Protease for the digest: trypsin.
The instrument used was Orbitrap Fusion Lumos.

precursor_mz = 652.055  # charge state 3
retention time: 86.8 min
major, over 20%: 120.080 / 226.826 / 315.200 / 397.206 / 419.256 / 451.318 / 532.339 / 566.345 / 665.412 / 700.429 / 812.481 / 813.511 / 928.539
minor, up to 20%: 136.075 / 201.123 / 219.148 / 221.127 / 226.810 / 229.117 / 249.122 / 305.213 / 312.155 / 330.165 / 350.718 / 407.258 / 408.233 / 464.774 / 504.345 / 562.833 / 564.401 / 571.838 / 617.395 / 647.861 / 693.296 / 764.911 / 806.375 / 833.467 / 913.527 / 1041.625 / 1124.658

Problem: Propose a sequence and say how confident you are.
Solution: (tmtpro)-NLPALDITFVDK(tmtpro)
Chance of being right: 99%

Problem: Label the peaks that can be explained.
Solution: immonium F = 120.08 | internal-LD-CO = 201.12 | internal-TF-CO = 221.13 | internal-LD = 229.12 | internal-TF = 249.12 | intact tag = 305.21 | internal-DIT-H2O = 312.16 | internal-DIT = 330.17 | internal-PALD = 397.21 | b1+ = 419.26 | y1+ = 451.32 | a2+ = 504.35 | b2+ = 532.34 | y2+ = 566.35 | y3+ = 665.41 | b4+ = 700.43 | y4+ = 812.48 | b5+ = 813.51 | y5+ = 913.53 | b6+ = 928.54 | b7+ = 1041.63 | b8-H2O+ = 1124.66

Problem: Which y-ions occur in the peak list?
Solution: y1, y2, y3, y4 and y5.

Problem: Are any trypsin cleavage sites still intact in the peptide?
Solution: No.

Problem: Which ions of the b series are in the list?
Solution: b1, b2, b4, b5, b6 and b7.